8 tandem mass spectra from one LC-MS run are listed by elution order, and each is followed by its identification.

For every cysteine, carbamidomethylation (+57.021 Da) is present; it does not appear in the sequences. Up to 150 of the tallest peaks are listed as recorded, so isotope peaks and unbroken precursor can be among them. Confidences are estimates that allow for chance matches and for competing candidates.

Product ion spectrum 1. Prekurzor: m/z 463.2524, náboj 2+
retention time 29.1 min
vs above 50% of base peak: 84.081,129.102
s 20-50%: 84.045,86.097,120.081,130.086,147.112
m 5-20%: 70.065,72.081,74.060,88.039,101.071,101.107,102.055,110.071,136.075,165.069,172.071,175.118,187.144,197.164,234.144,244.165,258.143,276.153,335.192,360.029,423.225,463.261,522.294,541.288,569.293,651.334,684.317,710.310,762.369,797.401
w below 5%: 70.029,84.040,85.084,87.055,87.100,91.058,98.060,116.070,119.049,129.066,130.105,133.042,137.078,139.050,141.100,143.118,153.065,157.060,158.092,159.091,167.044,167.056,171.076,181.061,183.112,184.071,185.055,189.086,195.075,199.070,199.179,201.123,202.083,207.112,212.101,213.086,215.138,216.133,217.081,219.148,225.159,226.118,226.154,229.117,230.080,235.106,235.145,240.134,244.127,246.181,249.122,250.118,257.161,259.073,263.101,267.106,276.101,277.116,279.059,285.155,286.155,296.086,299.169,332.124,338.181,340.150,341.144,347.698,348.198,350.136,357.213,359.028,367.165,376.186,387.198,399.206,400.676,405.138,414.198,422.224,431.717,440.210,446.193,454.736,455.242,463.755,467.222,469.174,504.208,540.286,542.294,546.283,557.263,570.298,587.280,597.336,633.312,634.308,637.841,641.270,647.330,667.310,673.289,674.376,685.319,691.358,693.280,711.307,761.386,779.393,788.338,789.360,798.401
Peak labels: 147.112: y1 | 234.144: y2 | 335.192: y3 | 422.224: y4 | 569.293: y5 | 684.317: y6 | 797.401: y7 | 399.206: y7++ | 357.213: b3 | 779.393: b7 | 129.102: y1-H2O | 130.086: y1-NH3 | 216.133: y2-H2O | 225.159: b2-NH3 | 761.386: b7-H2O | 762.369: b7-NH3 | 101.107: a1 | 454.736: precursor-NH3++ | 332.124: internal DFS-H2O | 350.136: internal DFS | 376.186: internal LDF | 74.060: T immonium | 84.081: K-NH3 immonium | 86.097: L/I immonium | 88.039: D immonium | 120.081: F immonium | 85.084: K-NH3 immonium M+1 | 87.100: L/I immonium M+1 | 130.105: y1-H2O M+1 | 235.145: y2 M+1 | 455.242: precursor-NH3++ M+1 | 570.298: y5 M+1 | 685.319: y6 M+1 | 798.401: y7 M+1
First choice: KLDFSTSK (0.99)
Elemental formula: C41H68N10O14
Calculated mass: 924.4916 Da
Precursor neutral mass: 924.490 Da

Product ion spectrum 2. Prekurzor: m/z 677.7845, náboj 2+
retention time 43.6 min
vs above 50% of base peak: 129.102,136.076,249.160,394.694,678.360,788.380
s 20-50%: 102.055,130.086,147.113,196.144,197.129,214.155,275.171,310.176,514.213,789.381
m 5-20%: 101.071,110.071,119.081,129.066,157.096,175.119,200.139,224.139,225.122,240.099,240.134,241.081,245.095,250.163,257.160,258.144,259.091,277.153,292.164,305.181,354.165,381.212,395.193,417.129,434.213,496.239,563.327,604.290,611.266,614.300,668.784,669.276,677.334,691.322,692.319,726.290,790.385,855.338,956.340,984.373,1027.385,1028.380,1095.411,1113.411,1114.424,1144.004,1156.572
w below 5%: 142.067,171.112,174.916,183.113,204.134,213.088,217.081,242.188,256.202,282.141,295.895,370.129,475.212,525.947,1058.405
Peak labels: 147.113: y1 | 310.176: y2 | 381.212: y3 | 496.239: y4 | 611.266: y5 | 726.290: y6 | 855.338: y7 | 984.373: y8 | 1113.411: y9 | 129.102: y1-H2O | 130.086: y1-NH3 | 292.164: y2-H2O | 1095.411: y9-H2O | 224.139: b2-H2O | 225.122: b2-NH3 | 354.165: b3-NH3 | 956.340: b8-H2O | 1027.385: b9-H2O | 101.071: a1 | 214.155: a2 | 668.784: precursor-H2O++ | 669.276: precursor-NH3++ | 102.055: E immonium | 136.076: Y immonium | 1028.380: b9-H2O M+1 | 1114.424: y9 M+1
First choice: QLEEEDDDAYK (0.99)
Elemental formula: C56H83N13O26
Calculated mass: 1353.5572 Da
From protein: RP-L5e (MEDL_49987, A0A8S3U208)
Precursor neutral mass: 1353.554 Da

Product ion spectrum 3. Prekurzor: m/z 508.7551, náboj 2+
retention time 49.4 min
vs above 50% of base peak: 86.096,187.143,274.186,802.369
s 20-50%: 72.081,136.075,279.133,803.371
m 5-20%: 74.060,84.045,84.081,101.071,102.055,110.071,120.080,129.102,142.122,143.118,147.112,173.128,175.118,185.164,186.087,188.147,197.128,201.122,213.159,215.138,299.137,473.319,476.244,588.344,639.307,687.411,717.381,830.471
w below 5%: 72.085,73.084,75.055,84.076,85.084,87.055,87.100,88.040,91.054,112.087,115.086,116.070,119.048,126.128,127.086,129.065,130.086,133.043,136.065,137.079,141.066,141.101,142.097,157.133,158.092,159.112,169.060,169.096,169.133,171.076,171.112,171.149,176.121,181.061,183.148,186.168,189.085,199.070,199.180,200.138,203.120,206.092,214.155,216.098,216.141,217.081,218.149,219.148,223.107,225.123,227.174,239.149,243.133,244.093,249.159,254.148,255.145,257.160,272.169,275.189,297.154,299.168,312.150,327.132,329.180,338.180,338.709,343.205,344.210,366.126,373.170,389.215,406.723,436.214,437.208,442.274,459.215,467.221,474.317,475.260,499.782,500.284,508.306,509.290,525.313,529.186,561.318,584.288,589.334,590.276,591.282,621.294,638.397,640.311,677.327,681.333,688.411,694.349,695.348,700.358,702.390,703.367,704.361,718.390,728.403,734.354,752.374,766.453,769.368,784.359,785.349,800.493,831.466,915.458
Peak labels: 175.118: y1 | 274.186: y2 | 389.215: y3 | 476.244: y4 | 639.307: y5 | 802.369: y6 | 915.458: y7 | 215.138: b2 | 158.092: y1-NH3 | 257.160: y2-NH3 | 459.215: y4-NH3 | 621.294: y5-H2O | 784.359: y6-H2O | 785.349: y6-NH3 | 197.128: b2-H2O | 74.060: a1 | 187.143: a2 | 299.137: internal YY-CO | 327.132: internal YY | 366.126: internal YSD | 72.081: V immonium | 86.096: L/I immonium | 88.040: D immonium | 112.087: R-NH3 immonium | 136.075: Y immonium | 73.084: V immonium M+1 | 87.100: L/I immonium M+1 | 137.079: Y immonium M+1 | 176.121: y1 M+1 | 188.147: a2 M+1 | 216.141: b2 M+1 | 275.189: y2 M+1 | 640.311: y5 M+1 | 803.371: y6 M+1
First choice: TIYYSDVR (0.99)
Elemental formula: C46H69N11O15
Calculated mass: 1015.4975 Da
From protein: LRP5_6 (MEDL_45091, A0A8S3TL55)
Precursor neutral mass: 1015.496 Da

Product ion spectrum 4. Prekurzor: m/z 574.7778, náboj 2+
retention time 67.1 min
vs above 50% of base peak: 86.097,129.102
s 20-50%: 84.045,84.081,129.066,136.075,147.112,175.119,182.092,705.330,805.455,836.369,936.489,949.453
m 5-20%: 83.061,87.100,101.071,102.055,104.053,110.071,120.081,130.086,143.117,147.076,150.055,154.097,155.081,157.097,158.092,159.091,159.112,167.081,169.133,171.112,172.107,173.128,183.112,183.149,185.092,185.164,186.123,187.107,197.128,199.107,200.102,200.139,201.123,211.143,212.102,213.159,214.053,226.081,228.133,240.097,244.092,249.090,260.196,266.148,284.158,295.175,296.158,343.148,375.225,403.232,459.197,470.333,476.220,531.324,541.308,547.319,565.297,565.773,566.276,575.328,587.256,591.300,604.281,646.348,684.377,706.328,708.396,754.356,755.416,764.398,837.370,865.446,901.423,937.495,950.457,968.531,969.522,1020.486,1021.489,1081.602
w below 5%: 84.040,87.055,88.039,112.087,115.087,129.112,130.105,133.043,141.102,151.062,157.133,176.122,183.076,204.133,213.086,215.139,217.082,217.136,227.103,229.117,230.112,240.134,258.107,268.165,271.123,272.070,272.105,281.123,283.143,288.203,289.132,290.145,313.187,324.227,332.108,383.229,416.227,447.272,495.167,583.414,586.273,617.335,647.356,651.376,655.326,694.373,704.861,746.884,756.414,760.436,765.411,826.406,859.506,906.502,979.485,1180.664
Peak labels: 175.119: y1 | 290.145: y2 | 476.220: y3 | 604.281: y4 | 705.330: y5 | 836.369: y6 | 949.453: y7 | 1020.486: y8 | 200.102: b2 | 313.187: b3 | 158.092: y1-NH3 | 459.197: y3-NH3 | 586.273: y4-H2O | 587.256: y4-NH3 | 182.092: b2-H2O | 183.076: b2-NH3 | 295.175: b3-H2O | 296.158: b3-NH3 | 655.326: b6-H2O | 101.071: a1 | 172.107: a2 | 565.773: precursor-H2O++ | 84.045: Q-NH3 immonium | 86.097: L/I immonium | 88.039: D immonium | 104.053: M immonium | 112.087: R-NH3 immonium | 129.112: R immonium | 159.091: W immonium | 87.100: L/I immonium M+1 | 176.122: y1 M+1 | 566.276: precursor-H2O++ M+1 | 706.328: y5 M+1 | 837.370: y6 M+1 | 950.457: y7 M+1 | 1021.489: y8 M+1
First choice: QAIMTQWDR (0.99)
Elemental formula: C49H77N15O15S
Calculated mass: 1147.5444 Da
From protein: Flavin-containing monooxygenase (MEDL_22061, A0A8S3RID3)
Precursor neutral mass: 1147.541 Da

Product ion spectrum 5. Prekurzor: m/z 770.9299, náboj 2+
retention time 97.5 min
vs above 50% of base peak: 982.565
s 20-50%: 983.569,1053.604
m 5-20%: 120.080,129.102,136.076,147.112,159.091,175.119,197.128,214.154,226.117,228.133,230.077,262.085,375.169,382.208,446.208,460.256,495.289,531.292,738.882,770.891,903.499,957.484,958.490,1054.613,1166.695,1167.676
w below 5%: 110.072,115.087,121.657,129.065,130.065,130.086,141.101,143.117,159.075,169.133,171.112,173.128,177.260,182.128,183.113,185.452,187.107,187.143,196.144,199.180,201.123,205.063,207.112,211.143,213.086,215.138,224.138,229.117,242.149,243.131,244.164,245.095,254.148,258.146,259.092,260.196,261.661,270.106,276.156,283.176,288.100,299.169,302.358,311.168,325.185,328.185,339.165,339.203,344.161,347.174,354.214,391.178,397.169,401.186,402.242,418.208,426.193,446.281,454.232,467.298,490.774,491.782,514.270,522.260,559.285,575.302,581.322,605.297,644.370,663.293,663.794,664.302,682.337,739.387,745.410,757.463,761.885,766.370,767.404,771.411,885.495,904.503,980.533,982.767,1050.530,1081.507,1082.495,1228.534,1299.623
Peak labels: 175.119: y1 | 402.242: y3 | 531.292: y4 | 644.370: y5 | 757.463: y6 | 982.565: y8 | 491.782: y8++ | 1053.604: y9 | 1166.695: y10 | 171.112: b2 | 228.133: b3 | 375.169: b4 | 559.285: b6 | 514.270: y4-NH3 | 311.168: b4-CH4SO | 495.289: b6-CH4SO | 143.117: a2 | 347.174: a4 | 262.085: internal GGM[+15.9949] | 339.203: internal PQI | 983.569: y8 M+1 | 1054.613: y9 M+1
First choice: IGGM[+15.9949]LAPQILELNR (0.99)
Elemental formula: C67H117N19O20S
Calculated mass: 1539.8443 Da
From protein: SLC22A4_5 (MEDL_52730, A0A8S3UDB3)
Precursor neutral mass: 1539.845 Da

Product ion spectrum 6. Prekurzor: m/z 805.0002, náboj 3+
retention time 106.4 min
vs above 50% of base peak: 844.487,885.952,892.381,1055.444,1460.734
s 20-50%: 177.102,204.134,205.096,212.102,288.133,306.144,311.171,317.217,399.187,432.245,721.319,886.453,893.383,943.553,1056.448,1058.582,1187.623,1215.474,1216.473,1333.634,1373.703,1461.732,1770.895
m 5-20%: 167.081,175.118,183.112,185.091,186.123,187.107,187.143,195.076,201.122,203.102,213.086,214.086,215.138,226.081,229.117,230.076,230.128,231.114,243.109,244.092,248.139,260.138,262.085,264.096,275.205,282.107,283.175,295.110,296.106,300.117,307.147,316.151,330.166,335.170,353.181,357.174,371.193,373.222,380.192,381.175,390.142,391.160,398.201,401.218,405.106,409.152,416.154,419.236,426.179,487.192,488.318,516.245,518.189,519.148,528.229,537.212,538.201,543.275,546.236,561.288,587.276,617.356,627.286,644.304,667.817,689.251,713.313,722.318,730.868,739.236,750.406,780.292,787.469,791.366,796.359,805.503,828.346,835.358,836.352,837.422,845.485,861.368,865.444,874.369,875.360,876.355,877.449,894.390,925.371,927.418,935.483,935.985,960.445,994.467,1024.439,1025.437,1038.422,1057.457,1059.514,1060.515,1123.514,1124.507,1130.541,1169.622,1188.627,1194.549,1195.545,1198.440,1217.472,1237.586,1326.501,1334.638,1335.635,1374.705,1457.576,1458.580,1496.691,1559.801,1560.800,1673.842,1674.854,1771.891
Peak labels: 204.134: y2 | 317.217: y3 | 432.245: y4 | 561.288: y5 | 721.319: y6 | 835.358: y7 | 892.381: y8 | 1055.444: y9 | 528.229: y9++ | 1215.474: y10 | 1457.576: y12 | 205.096: b2 | 306.144: b3 | 186.123: y2-H2O | 187.107: y2-NH3 | 543.275: y5-H2O | 874.369: y8-H2O | 875.360: y8-NH3 | 1038.422: y9-NH3 | 1198.440: y10-NH3 | 1326.501: y11-NH3 | 288.133: b3-H2O | 401.218: b4-H2O | 516.245: b5-H2O | 644.304: b6-H2O | 791.366: b7-H2O | 177.102: a2 | 330.166: internal TLD | 357.174: internal LDQ | 390.142: internal M[+15.9949]NQ | 391.160: internal DQF | 405.106: internal CED | 409.152: internal FM[+15.9949]N | 518.189: internal CEDL | 519.148: internal NCED | 537.212: internal QFM[+15.9949]N | 307.147: b3 M+1 | 722.318: y6 M+1 | 876.355: y8-NH3 M+1 | 893.383: y8 M+1 | 894.390: y8 M+2 | 1056.448: y9 M+1 | 1057.457: y9 M+2 | 1216.473: y10 M+1 | 1217.472: y10 M+2 | 1458.580: y12 M+1
First choice: GFTLDQFM[+15.9949]NQCYGNCEDLGK (0.99)
Elemental formula: C101H149N27O36S3
Calculated mass: 2411.9821 Da
Precursor neutral mass: 2411.979 Da

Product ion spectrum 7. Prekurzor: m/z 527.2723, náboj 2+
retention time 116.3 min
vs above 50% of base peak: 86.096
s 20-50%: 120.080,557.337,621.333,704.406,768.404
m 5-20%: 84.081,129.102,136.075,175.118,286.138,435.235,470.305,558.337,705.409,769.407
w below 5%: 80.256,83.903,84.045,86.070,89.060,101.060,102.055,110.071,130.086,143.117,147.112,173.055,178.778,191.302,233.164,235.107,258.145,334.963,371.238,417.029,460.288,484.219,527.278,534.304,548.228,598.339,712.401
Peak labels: 175.118: y1 | 435.235: y3 | 534.304: y4 | 621.333: y5 | 768.404: y6 | 173.055: b2 | 286.138: b3 | 371.238: y3-CH4SO | 470.305: y4-CH4SO | 557.337: y5-CH4SO | 704.406: y6-CH4SO | 258.145: a3 | 235.107: internal FS | 86.096: L/I immonium | 120.080: F immonium | 558.337: y5-CH4SO M+1 | 705.409: y6-CH4SO M+1 | 769.407: y6 M+1
First choice: DGLFSVIM[+15.9949]R (0.99)
Elemental formula: C46H76N12O14S
Calculated mass: 1052.5325 Da
From protein: Uncharacterized protein (MEDL_9947, A0A8S3QMV5)
Precursor neutral mass: 1052.530 Da

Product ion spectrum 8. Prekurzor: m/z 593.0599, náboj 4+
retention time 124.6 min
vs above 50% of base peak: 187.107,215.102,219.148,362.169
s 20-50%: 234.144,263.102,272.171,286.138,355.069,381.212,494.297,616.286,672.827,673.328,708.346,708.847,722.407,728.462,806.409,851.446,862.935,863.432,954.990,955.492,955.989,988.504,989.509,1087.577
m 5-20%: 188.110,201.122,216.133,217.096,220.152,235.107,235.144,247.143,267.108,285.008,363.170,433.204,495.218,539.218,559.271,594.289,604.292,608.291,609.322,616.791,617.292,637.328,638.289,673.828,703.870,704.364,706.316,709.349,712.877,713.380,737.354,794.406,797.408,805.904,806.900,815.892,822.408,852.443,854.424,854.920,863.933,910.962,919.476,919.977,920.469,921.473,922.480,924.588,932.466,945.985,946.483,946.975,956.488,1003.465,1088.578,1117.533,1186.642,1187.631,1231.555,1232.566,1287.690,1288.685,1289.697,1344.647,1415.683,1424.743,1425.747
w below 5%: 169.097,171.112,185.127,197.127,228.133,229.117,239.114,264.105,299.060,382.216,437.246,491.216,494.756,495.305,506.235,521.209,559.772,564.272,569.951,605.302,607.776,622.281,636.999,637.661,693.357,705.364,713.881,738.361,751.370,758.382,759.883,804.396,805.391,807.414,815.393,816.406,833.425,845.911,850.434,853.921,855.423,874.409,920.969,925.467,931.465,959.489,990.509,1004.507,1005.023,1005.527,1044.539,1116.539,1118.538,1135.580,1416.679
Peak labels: 234.144: y2 | 381.212: y3 | 494.297: y4 | 609.322: y5 | 722.407: y6 | 851.446: y7 | 988.504: y8 | 494.756: y8++ | 1087.577: y9 | 1186.642: y10 | 1287.690: y11 | 1424.743: y12 | 712.877: y12++ | 805.904: y14++ | 862.935: y15++ | 919.476: y16++ | 954.990: y17++ | 636.999: y17+++ | 1135.580: y20++ | 247.143: b2 | 362.169: b3 | 759.883: b14++ | 216.133: y2-H2O | 703.870: y12-H2O++ | 853.921: y15-H2O++ | 854.424: y15-NH3++ | 910.962: y16-NH3++ | 945.985: y17-H2O++ | 946.483: y17-NH3++ | 751.370: b14-NH3++ | 815.393: b15-H2O++ | 815.892: b15-NH3++ | 219.148: a2 | 171.112: internal VA | 185.127: internal AL | 187.107: internal DV-CO | 201.122: internal TV | 215.102: internal DV | 217.096: internal FS-H2O | 228.133: internal LN | 229.117: internal LD | 235.107: internal FS | 239.114: internal HT | 263.102: internal FD | 267.108: internal EH | 286.138: internal DVA | 433.204: internal FDVA | 437.246: internal HTVV | 495.218: internal HELD | 188.110: internal DV-CO M+1 | 220.152: a2 M+1 | 264.105: internal FD M+1 | 363.170: b3 M+1 | 382.216: y3 M+1 | 495.305: y4 M+1 | 637.328: y17+++ M+1 | 637.661: y17+++ M+2 | 713.380: y12++ M+1 | 713.881: y12++ M+2 | 806.409: y14++ M+1 | 852.443: y7 M+1 | 854.920: y15-NH3++ M+1 | 855.423: y15-NH3++ M+2 | 863.432: y15++ M+1 | 863.933: y15++ M+2 | 919.977: y16++ M+1 | 955.492: y17++ M+1 | 955.989: y17++ M+2 | 956.488: y17++ M+3 | 989.509: y8 M+1 | 990.509: y8 M+2 | 1088.578: y9 M+1 | 1288.685: y11 M+1 | 1289.697: y11 M+2 | 1425.747: y12 M+1
First choice: VFDVALNGEHTVVHELDIFSK (0.99)
Elemental formula: C108H165N27O33
Calculated mass: 2368.2063 Da
Precursor neutral mass: 2368.210 Da

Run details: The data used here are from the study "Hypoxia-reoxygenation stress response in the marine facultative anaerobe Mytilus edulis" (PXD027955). The sample was prepared from Mytilus edulis. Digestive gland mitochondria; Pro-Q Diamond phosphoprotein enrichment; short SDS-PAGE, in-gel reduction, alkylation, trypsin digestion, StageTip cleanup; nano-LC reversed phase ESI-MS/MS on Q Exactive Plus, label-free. Enzymatic digestion was performed using trypsin.